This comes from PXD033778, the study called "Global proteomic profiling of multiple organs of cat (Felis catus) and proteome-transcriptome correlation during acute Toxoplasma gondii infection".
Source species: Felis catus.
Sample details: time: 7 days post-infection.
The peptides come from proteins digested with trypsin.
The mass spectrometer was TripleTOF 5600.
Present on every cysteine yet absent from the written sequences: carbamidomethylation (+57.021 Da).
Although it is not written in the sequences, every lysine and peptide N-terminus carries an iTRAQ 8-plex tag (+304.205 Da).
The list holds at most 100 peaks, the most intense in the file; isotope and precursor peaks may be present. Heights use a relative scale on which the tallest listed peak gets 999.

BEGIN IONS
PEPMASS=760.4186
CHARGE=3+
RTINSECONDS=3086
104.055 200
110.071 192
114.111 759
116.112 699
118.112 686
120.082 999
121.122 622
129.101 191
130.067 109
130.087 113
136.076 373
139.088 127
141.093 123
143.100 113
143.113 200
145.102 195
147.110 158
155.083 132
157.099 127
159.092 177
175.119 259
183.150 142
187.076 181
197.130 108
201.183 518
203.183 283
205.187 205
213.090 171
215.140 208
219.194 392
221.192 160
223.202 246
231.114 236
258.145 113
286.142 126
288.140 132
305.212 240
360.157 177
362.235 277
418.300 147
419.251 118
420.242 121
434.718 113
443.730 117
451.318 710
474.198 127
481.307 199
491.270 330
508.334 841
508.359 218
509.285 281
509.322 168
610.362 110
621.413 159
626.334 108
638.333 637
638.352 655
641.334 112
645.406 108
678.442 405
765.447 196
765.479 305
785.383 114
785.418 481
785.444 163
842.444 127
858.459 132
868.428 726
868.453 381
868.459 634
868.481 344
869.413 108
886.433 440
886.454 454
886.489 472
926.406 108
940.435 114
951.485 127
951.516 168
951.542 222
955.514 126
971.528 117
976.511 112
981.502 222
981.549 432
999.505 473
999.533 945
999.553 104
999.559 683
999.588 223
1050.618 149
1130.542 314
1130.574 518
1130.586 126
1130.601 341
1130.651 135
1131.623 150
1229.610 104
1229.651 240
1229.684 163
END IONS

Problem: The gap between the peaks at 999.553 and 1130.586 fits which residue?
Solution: The match is methionine (M): gap 131.033, residue mass 131.040.

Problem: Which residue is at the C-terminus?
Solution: Lysine, K.

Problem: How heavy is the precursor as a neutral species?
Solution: Subtract 1.00728 from the m/z and multiply the result by 3: 2278.234 Da.

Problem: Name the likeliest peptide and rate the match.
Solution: GFEFTLMVVGESGLGK (0.99)

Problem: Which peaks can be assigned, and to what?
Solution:
mz,ion
451.318,y1
508.334,y2
621.413,y3
678.442,y4
765.479,y5
951.542,y7
1050.618,y8
362.235,b1
638.352,b3
785.418,b4
886.454,b5
999.553,b6
1130.586,b7
1229.651,b8
868.453,b5-H2O
981.549,b6-H2O
481.307,a2
610.362,a3
258.145,internal SGL
286.142,internal VGE
104.055,M immonium
305.212,intact tag
114.111,reporter ion
116.112,reporter ion
118.112,reporter ion
121.122,reporter ion

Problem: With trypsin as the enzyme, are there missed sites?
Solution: Zero.

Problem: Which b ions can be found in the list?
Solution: b1, b3, b4, b5, b6, b7 and b8.